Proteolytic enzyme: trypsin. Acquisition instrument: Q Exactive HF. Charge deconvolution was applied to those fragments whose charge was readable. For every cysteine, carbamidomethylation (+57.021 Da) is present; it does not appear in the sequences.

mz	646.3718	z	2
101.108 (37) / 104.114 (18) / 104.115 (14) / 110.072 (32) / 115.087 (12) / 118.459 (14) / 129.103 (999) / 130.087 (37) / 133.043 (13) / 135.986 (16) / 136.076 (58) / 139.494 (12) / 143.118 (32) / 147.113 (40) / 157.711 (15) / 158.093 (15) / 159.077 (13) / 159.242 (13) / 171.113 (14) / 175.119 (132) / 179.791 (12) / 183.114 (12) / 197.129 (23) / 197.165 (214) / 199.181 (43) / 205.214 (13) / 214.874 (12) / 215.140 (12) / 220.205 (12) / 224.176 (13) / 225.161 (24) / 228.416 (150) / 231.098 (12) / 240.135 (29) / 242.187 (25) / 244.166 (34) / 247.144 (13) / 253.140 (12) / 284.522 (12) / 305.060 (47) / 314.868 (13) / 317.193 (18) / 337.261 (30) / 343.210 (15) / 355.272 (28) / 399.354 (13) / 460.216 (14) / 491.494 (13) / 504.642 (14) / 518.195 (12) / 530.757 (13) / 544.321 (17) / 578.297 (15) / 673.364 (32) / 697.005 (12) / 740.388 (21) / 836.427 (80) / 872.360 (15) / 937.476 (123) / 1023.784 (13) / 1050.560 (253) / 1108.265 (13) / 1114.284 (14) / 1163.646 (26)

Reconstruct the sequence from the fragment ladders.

In neutral form, the 2+ precursor at m/z 646.3718 has a mass of 1290.729 Da.

y ions in order from the C-terminus, measured from water plus a proton (19.018):
y1 175.119: +156.101 = R
y? 544.321: +369.202 = unidentified residues
y? 673.364: +129.043 = E
y? 836.427: +163.063 = Y
y? 937.476: +101.049 = T
y? 1050.560: +113.084 = L/I
y? 1163.646: +113.086 = L/I
The last y ion falls 128.09 short of MH+, which corresponds to K

Stepping through the b ions from the N-terminus, beginning from a proton (1.007):
b2 242.187: +241.180 = a gap that could be K + L/I
b3 355.272: +113.085 = L/I

That gives KLLTYE[369.202 Da]R; these steps do not settle the rest. Read L as L or I.

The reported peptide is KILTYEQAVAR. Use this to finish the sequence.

The gap of 369.202 is QAVA, calculated 369.201.
Total: 1290.730 Da calculated, 1290.729 Da from the precursor.

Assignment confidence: 99%
Assignments: [(175.119, "y1+"), (544.321, "y5+"), (673.364, "y6+"), (836.427, "y7+"), (937.476, "y8+"), (1050.560, "y9+"), (1163.646, "y10+"), (242.187, "b2+"), (355.272, "b3+"), (158.093, "y1-NH3+"), (224.176, "b2-H2O+"), (225.161, "b2-NH3+"), (337.261, "b3-H2O+"), (101.108, "a1+"), (136.076, "imm(Y)")]